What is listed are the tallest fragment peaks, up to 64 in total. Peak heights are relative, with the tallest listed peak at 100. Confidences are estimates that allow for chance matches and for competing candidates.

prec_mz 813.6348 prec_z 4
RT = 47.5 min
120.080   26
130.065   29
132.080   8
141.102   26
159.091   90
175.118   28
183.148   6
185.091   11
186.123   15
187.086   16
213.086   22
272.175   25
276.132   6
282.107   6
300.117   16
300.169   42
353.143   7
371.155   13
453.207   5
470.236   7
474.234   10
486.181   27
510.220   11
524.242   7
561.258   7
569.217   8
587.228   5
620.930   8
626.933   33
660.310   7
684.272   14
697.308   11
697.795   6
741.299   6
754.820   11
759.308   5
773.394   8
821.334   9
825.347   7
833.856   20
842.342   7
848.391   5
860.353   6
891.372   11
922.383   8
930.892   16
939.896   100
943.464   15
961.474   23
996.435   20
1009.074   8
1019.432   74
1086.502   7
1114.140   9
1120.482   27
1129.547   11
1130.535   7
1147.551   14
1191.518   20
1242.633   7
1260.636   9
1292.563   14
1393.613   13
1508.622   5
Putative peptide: LWTSPTFQWLIPDSADTTATPTHC[Carbamidomethyl]AYDR 0.99
Chemical formula: C146H211N37O46S; Bonds covered: 19 of 27; Protein match: Deoxyribonuclease-1 (DNASE1, P24855); Residues: 208-235; Organism: Homo sapiens; Order taken from the database: L1-W2, T3-Q8, S14-A15, Y26-D27
Fragment matches:
m/z 120.080: imm(F)
m/z 159.091: imm(W)
m/z 175.118: y1
m/z 185.091: int. SP
m/z 213.086: int. PD
m/z 272.175: a2
m/z 276.132: int. FQ
m/z 282.107: int. PDS-H2O
m/z 300.117: int. PDS
m/z 300.169: b2
m/z 371.155: int. PDSA
m/z 453.207: y3
m/z 470.236: b4-H2O
m/z 474.234: int. PTFQ
m/z 486.181: int. PDSAD
m/z 510.220: y8(2+)
m/z 524.242: y4
m/z 587.228: int. PDSADT
m/z 626.933: y17(3+)
m/z 660.310: int. PTFQW
m/z 684.272: y5
m/z 697.308: y12(2+)
m/z 754.820: y13(2+)
m/z 773.394: int. PTFQWL
m/z 821.334: y6
m/z 825.347: y15-NH3(2+)
m/z 833.856: y15(2+)
m/z 891.372: y16(2+)
m/z 922.383: y7
m/z 930.892: y17-H2O(2+)
m/z 939.896: y17(2+)
m/z 943.464: b8-H2O
m/z 961.474: b8
m/z 996.435: y18(2+)
m/z 1019.432: y8
m/z 1120.482: y9
m/z 1129.547: b9-H2O
m/z 1130.535: b9-NH3
m/z 1147.551: b9
m/z 1191.518: y10
m/z 1242.633: b10-H2O
m/z 1260.636: b10
m/z 1292.563: y11
m/z 1393.613: y12

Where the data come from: Derived from Homo sapiens. Fragmentation mode: HCD.